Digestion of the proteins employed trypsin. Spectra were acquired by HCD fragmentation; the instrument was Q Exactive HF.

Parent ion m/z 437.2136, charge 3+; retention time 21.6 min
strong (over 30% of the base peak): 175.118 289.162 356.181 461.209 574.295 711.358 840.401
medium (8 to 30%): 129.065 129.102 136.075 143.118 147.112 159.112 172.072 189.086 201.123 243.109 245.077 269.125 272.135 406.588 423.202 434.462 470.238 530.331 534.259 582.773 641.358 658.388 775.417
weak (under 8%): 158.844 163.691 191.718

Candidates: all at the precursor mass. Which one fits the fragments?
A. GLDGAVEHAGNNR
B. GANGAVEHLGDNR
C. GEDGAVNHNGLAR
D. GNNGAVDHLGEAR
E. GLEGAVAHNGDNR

B. The b and y ions that match come to 2 for A, 11 for B, 1 for C, 2 for D and 3 for E.

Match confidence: 99%
What each peak is: b2 129.065 | int NG 172.072 | y1 175.118 | b3 243.109 | y2-NH3 272.135 | y2 289.162 | y6++ 356.181 | int HLGD 423.202 | y4 461.209 | b6 470.238 | y10++ 534.259 | y5 574.295 | y11-NH3++ 582.773 | y6 711.358 | y7 840.401